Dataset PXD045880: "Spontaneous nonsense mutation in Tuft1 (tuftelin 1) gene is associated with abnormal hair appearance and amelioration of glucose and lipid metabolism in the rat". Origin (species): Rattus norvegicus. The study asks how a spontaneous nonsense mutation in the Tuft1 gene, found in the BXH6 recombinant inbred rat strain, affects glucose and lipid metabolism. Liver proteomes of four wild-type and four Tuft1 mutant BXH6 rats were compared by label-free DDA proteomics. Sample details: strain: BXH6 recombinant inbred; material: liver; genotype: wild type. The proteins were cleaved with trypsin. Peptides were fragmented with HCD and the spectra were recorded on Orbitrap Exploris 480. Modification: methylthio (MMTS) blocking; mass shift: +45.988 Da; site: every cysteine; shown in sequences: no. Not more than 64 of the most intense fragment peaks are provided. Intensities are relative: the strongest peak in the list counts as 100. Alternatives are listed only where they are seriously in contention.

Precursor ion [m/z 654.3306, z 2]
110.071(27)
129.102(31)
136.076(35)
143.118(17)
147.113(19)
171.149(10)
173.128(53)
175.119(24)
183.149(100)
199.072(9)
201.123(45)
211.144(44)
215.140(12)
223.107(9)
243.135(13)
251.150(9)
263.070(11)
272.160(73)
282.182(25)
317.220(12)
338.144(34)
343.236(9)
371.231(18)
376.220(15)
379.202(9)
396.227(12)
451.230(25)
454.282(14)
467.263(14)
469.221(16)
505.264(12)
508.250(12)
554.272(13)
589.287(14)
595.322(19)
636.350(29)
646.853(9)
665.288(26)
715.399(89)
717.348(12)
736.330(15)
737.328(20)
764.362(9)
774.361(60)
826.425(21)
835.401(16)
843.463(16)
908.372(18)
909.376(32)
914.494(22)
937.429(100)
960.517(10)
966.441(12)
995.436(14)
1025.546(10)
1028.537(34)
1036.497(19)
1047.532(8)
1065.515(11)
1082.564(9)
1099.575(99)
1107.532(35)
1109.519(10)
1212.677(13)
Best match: SIAVYGQYGGHR
Conf.: very high, 99%
Chemical formula: C58H86N18O17; Calculated monoisotopic mass: 1306.6418 Da; Precursor mass error: +3.7 ppm; Intensity explained: 35%; Cleavages seen: 7 of 11; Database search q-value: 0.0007; Taxon: Rattus norvegicus; Observed mass: 1306.647 Da; Residues the ladder does not order: S1-I2, Y8-H11
Peak assignments: 110.071 [immonium H] | 136.076 [immonium Y] | 173.128 [a2] | 175.119 [y1] | 201.123 [b2] | 272.160 [b3] | 343.236 [a4] | 371.231 [b4] | 469.221 [y8 2+] | 554.272 [y10 2+] | 589.287 [y5] | 717.348 [y6] | 774.361 [y7] | 937.429 [y8] | 1036.497 [y9] | 1107.532 [y10]